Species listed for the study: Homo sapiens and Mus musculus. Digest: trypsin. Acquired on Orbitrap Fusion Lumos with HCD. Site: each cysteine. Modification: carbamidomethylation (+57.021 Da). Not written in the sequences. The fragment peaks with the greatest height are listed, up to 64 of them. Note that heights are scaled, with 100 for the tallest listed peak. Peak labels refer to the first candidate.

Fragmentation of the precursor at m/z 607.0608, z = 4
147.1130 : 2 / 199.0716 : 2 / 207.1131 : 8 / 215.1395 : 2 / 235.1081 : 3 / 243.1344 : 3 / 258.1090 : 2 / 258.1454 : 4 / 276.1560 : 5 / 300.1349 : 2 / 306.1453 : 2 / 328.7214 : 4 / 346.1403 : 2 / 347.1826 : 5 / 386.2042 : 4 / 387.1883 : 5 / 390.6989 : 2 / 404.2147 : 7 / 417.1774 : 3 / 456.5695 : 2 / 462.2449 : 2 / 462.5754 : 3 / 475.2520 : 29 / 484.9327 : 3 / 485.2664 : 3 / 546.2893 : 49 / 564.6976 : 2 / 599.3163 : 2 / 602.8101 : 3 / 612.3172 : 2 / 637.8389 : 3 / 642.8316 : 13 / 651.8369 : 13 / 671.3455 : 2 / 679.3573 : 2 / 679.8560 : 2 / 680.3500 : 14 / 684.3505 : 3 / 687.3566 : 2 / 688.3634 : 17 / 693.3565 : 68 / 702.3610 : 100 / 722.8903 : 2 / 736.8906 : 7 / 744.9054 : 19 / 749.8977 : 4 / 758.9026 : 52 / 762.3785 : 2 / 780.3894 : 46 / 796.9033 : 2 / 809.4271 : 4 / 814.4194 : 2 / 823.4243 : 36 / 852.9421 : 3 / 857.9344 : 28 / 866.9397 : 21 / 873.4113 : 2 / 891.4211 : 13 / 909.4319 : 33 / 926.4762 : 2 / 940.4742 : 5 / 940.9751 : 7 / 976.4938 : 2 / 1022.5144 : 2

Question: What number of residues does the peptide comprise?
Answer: Residue count: 21.

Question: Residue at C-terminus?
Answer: K, lysine.

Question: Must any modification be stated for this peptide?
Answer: None.

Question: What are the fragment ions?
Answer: y1 147.1130; y2 276.1560; y3 404.2147; y4 475.2520; y5 546.2893; y6 693.3565; y6^2 347.1826; y7 780.3894; y7^2 390.6989; y8 909.4319; y9 1022.5144; b11^2 651.8369; b12^2 702.3610; b13^2 758.9026; b14^2 823.4243; b15^2 866.9397; b16^2 940.4742; y2-H2O 258.1454; y3-H2O 386.2042; y3-NH3 387.1883; y7-H2O 762.3785; y8-H2O 891.4211; b10-H2O^2 599.3163; b11-H2O^2 642.8316; b13-H2O^2 749.8977; b14-H2O^2 814.4194; b15-H2O^2 857.9344; precursor-NH3^4 602.8101; internal SF-CO 207.1131; internal TI 215.1395; internal SF 235.1081; internal EL 243.1344; internal QE 258.1090; internal SFA 306.1453; b16^2 iso1 940.9751

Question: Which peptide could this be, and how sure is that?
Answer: EERELLRSTTSTIESFAAQEK
Certainty: very strong